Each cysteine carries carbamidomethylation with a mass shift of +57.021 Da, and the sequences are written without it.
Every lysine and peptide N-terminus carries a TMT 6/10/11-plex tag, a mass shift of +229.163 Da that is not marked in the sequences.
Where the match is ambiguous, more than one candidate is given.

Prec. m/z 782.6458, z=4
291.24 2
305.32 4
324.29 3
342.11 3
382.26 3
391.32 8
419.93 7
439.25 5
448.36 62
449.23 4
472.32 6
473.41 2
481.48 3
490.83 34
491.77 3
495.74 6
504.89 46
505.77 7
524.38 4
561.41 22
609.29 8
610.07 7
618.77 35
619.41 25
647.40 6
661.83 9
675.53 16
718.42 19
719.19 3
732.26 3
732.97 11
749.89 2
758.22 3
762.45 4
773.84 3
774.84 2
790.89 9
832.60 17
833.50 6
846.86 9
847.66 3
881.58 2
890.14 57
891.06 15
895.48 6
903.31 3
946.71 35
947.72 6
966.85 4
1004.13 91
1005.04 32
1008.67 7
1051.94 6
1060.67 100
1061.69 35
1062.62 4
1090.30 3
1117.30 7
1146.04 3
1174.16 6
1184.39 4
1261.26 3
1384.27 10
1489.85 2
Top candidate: LEHGDGGILDLDDILCDVADDKDR
ID confidence: near certain
Other candidates: n/a
Calculated monoisotopic mass: 3126.5545 Da
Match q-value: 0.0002
Protein's organism: Homo sapiens
Neutral mass: 3126.554 Da
Ion assignments: y3+ (647.40), y3++ (324.29), y4+ (762.45), y7++ (524.38), y9++ (661.83), y10++ (718.42), y12++ (832.60), y13++ (890.14), y14++ (946.71), y15++ (1004.13), y16++ (1060.67), y19++ (1174.16), b2+ (472.32), b3+ (609.29), b3++ (305.32), b5++ (391.32), b6++ (419.93), b7+ (895.48), b7++ (448.36), b8+ (1008.67), b8++ (504.89), b9++ (561.41), b10++ (618.77), b11++ (675.53), b12++ (732.97), b13++ (790.89), b14++ (846.86), y23-H2O++ (1384.27), b2+ iso1 (473.41)

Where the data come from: The material is from Homo sapiens. The digestion used trypsin. Instrument and fragmentation method: Orbitrap Fusion, CID. Fragment tolerance: 0.5 m/z.